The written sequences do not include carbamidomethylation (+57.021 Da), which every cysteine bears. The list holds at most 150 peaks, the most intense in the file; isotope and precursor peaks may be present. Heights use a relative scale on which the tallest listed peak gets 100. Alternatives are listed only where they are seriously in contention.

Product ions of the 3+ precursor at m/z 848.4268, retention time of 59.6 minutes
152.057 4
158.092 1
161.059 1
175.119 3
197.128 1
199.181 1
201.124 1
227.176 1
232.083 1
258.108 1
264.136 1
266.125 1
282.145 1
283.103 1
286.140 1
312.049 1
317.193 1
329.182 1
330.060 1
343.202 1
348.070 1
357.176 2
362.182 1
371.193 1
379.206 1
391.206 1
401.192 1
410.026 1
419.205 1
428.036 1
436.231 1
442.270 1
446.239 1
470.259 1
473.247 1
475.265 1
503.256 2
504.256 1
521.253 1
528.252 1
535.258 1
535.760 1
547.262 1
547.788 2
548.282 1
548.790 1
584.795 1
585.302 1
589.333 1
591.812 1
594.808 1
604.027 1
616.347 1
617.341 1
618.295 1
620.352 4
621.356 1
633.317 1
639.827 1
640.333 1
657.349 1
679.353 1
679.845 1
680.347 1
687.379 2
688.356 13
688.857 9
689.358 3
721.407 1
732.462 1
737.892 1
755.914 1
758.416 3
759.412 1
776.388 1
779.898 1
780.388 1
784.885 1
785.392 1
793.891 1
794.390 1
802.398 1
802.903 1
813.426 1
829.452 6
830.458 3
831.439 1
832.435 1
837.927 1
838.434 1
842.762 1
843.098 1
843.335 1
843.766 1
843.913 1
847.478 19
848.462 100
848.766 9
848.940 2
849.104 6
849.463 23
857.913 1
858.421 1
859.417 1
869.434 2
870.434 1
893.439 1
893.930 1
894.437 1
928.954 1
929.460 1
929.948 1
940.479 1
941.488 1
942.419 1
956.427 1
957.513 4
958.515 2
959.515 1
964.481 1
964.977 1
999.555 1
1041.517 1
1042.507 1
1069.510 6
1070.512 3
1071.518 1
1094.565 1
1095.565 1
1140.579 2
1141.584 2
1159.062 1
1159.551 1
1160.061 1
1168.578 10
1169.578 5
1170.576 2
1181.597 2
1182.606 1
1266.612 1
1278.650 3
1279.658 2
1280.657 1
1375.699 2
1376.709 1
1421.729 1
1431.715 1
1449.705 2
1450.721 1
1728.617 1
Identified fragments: 158.092 y1-NH3 | 175.119 y1 | 197.128 VP internal | 199.181 a2 | 227.176 b2 | 258.108 GEA internal | 264.136 PPS-H2O internal | 266.125 HQ internal | 282.145 PPS internal | 317.193 y3 | 329.182 b5++ | 371.193 y8-NH3++ | 419.205 PPSH internal | 446.239 y4 | 470.259 y10-H2O++ | 503.256 y5 | 504.256 y5 13C | 535.258 b9++ | 535.760 b9++ 13C | 547.262 PPSHQ internal | 547.788 y11++ | 584.795 b10++ | 585.302 b10++ 13C | 616.347 y6 | 618.295 PPSHQA internal | 633.317 b11++ | 639.827 y13++ | 640.333 y13++ 13C | 657.349 b5 | 679.353 y14-H2O++ | 679.845 y14-NH3++ | 680.347 y14-NH3++ 13C | 687.379 y7 | 688.356 y14++ | 688.857 y14++ 13C | 689.358 y14++ 13C2 | 737.892 y15++ | 758.416 y8 | 759.412 y8 13C | 784.885 b14-H2O++ | 785.392 b14-H2O++ 13C | 793.891 b14++ | 794.390 b14++ 13C | 829.452 y9 | 830.458 y9 13C | 837.927 y17++ | 838.434 y17++ 13C | 842.762 precursor-NH3+++ | 843.098 precursor-NH3+++ 13C | 857.913 b15++ | 858.421 b15++ 13C | 869.434 b7 | 870.434 b7 13C | 893.439 b16++ | 928.954 b17++ | 929.460 b17++ 13C | 940.479 b8 | 941.488 b8 13C | 957.513 y10 | 958.515 y10 13C | 959.515 y10 13C2 | 964.481 b18++ | 964.977 b18++ 13C | 1041.517 a9 | 1069.510 b9 | 1070.512 b9 13C | 1071.518 b9 13C2 | 1094.565 y11 | 1095.565 y11 13C | 1140.579 b22-H2O++ | 1159.062 y22++ | 1168.578 b10 | 1169.578 b10 13C | 1170.576 b10 13C2 | 1181.597 y12 | 1182.606 y12 13C | 1278.650 y13 | 1279.658 y13 13C | 1280.657 y13 13C2 | 1375.699 y14 | 1376.709 y14 13C | 1431.715 b13-H2O | 1449.705 b13 | 1450.721 b13 13C
Proposed peptides:
- IICNRPDAEVPPSHQAAAIGEAAR	0.99
Modifications: only the fixed ones; Molecular formula: C107H175N35O35S; Mass error: -4.9 ppm; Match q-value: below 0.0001; Source protein: Beta-lactamase hydrolase-like protein phosphatase-like domain-containing protein (SPO1027, Q5LUM6); Location: 32-55; Residues whose order the peaks leave open: C3-R5, P6-D7

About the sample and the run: The study's record names Alteromonas macleodii and Ruegeria pomeroyi DSS-3. Experimental condition: strain: DSS-3; material: cells; medium: glucose + acetate. Enzyme: trypsin. MS/MS acquired on Orbitrap Fusion.